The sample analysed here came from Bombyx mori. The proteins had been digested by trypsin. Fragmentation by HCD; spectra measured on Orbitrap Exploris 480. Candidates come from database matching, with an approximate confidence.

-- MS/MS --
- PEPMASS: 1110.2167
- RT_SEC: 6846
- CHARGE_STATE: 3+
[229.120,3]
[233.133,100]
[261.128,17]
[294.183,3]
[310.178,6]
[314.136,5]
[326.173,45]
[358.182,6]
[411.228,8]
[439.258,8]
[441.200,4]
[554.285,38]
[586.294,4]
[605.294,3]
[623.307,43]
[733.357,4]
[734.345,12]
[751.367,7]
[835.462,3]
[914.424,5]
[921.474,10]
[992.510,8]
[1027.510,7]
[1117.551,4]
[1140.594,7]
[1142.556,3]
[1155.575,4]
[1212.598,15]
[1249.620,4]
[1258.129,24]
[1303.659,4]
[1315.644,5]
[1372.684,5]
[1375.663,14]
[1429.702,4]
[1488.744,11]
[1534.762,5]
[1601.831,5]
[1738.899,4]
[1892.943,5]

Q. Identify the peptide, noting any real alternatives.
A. M[Oxidation]LPLDLDPALSFC[Carbamidomethyl]THLLYGYAGIQPDTYK (confidence 0.99)

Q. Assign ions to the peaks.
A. 310.178 [y2+], 411.228 [y3+], 623.307 [y5+], 751.367 [y6+], 921.474 [y8+], 992.510 [y9+], 1155.575 [y10+], 1212.598 [y11+], 1375.663 [y12+], 1488.744 [y13+], 1601.831 [y14+], 1738.899 [y15+], 1258.129 [y22++], 1315.644 [y23++], 1429.702 [y25++], 1534.762 [y27++], 261.128 [b2+], 358.182 [b3+], 586.294 [b5+], 605.294 [y5-H2O+], 733.357 [y6-H2O+], 734.345 [y6-NH3+], 1249.620 [y22-NH3++], 294.183 [b3-CH4SO+], 233.133 [a2+], 229.120 [int. LD], 314.136 [int. PDT], 326.173 [int. PLD], 439.258 [int. LPLD], 441.200 [int. DLDP], 554.285 [int. PLDLD]

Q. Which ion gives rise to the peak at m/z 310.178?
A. The m/z 310.178 peak is y2+, meaning the last 2 residues (YK), charge 1+.

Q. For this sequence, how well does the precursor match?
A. Expected m/z 1110.2138; deviation +2.6 ppm.